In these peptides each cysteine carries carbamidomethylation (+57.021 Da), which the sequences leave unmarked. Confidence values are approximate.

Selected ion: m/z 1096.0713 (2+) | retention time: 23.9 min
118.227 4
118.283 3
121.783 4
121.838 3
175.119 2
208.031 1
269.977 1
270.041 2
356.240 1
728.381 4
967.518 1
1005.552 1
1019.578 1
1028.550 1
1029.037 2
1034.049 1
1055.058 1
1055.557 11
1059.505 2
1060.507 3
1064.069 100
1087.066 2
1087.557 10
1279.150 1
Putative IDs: {"RINM(+15.99)AHLCVIGSHAVNGVAR": 0.60}
Neutral mass: 2190.128 Da
Peak identities:
118.227 4 none
118.283 3 none
121.783 4 none
121.838 3 none
175.119 2 y1
208.031 1 none
269.977 1 none
270.041 2 none
356.240 1 a3
728.381 4 none
967.518 1 y10
1005.552 1 none
1019.578 1 none
1028.550 1 none
1029.037 2 none
1034.049 1 none
1055.058 1 none
1055.557 11 none
1059.505 2 none
1060.507 3 none
1064.069 100 parent-CH4SO(2+)
1087.066 2 parent-H2O(2+)
1087.557 10 parent-NH3(2+)
1279.150 1 none

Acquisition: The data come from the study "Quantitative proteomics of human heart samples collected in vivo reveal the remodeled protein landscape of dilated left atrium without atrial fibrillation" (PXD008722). In terms of species, the sample is from Homo sapiens. Recorded for this sample: material: right atrium biopsy; clinical group: mitral valve regurgitation; fraction: 6. enzyme=trypsin. Setup: Q Exactive, HCD.